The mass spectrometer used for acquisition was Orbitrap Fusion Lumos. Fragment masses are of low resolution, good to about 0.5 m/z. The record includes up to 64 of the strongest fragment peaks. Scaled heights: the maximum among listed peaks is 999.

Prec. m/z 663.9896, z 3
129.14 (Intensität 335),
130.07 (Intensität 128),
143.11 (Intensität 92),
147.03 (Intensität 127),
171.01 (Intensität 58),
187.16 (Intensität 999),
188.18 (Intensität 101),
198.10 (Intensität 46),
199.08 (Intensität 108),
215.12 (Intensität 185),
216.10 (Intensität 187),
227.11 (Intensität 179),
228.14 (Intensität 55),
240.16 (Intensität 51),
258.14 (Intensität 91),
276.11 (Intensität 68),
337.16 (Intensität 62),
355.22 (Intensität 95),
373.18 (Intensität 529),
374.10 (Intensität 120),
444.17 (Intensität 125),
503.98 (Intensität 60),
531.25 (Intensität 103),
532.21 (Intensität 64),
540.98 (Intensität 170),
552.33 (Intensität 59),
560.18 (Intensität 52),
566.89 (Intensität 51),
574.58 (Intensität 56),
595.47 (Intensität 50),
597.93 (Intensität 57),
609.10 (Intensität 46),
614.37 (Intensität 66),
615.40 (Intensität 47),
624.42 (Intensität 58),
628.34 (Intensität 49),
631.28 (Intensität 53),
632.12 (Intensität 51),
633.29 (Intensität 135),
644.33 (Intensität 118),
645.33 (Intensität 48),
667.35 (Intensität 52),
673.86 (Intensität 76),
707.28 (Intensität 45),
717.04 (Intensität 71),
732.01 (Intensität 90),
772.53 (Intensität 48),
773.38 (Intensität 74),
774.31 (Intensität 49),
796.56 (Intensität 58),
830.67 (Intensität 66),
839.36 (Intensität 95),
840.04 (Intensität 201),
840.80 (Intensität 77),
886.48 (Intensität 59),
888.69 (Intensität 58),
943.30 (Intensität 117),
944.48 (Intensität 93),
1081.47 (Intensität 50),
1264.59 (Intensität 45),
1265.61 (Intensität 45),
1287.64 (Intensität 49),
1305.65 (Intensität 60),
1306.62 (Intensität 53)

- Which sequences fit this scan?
  TLSKES[Phospho]PSHGLELSAPEK, probability 95%

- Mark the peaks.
  y1+ at 147.03, y2+ at 276.11, y3+ at 373.18, y4+ at 444.17, y5+ at 531.25, y6+ at 644.33, y7+ at 773.38, y8+ at 886.48, y10++ at 540.98, y12+ at 1264.59, y12++ at 633.29, b2+ at 215.12, b4++ at 216.10, b12++ at 673.86, y1-H2O+ at 129.14, y2-H2O+ at 258.14, y3-H2O+ at 355.22, y13-H3PO4++ at 667.35, y13-H2O++ at 707.28, y14-H3PO4++ at 732.01, y16-H3PO4++ at 839.36, b6-H3PO4+ at 628.34, b10-H3PO4++ at 503.98, a2+ at 187.16, y3+ M+1 at 374.10, y6+ M+1 at 645.33, y12+ M+1 at 1265.61